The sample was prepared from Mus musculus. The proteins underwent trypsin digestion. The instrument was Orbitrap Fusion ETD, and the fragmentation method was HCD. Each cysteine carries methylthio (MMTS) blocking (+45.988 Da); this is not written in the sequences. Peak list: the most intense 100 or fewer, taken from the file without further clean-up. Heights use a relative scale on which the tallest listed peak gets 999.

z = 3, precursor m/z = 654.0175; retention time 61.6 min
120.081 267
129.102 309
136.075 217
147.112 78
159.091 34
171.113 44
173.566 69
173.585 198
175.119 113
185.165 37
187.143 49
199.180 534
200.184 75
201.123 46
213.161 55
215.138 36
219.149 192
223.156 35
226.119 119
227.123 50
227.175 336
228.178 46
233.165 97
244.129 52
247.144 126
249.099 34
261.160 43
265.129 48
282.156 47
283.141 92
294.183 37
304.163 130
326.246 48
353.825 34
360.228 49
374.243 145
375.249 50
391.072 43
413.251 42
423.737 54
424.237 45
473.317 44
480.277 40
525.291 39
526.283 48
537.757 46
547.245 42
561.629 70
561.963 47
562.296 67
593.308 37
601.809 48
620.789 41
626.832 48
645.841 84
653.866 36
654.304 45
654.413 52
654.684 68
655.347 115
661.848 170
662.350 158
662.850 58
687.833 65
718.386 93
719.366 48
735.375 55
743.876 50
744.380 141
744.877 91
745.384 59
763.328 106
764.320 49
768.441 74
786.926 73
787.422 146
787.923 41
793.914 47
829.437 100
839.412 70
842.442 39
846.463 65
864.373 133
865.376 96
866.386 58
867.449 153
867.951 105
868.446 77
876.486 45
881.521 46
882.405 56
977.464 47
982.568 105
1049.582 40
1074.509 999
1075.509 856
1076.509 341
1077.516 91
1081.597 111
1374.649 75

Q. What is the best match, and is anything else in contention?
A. LIFVLGN[Deamidated]KPLTSEENER (prob. 95%)

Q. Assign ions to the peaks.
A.
1074.51: y9
1075.51: y9+i
199.18: a2
1076.51: y9+2i
227.18: b2
120.08: imm. F
219.15: internal FV-CO
867.45: y15²⁺
374.24: b3
744.38: y13²⁺
864.37: y7
304.16: y2
247.14: internal FV
175.12: y1
763.33: y6
867.95: y15²⁺+i
233.17: internal IF-CO
865.38: y7+i
744.88: y13²⁺+i
1077.52: y9+3i
868.45: y15²⁺+2i
200.18: a2+i
1374.65: y12
687.83: y12²⁺
745.38: y13²⁺+2i
866.39: y7+2i
213.16: internal VL
735.38: y13-H2O²⁺
244.13: internal N[Deamidated]K
375.25: b3+i
360.23: internal IFV
187.14: internal LT-CO
601.81: y10²⁺
977.46: y8
793.91: y14²⁺
537.76: y9²⁺
228.18: b2+i
171.11: internal LG
473.32: b4
261.16: internal IF
547.25: y4
185.17: internal VL-CO
215.14: internal LT

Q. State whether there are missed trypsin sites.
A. The peptide contains none.

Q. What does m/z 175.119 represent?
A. m/z 175.119 is y1: the last residue (R), charge 1+.

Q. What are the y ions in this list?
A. y1, y2, y4, y6, y7, y8, y9, y10, y12, y13, y14 and y15.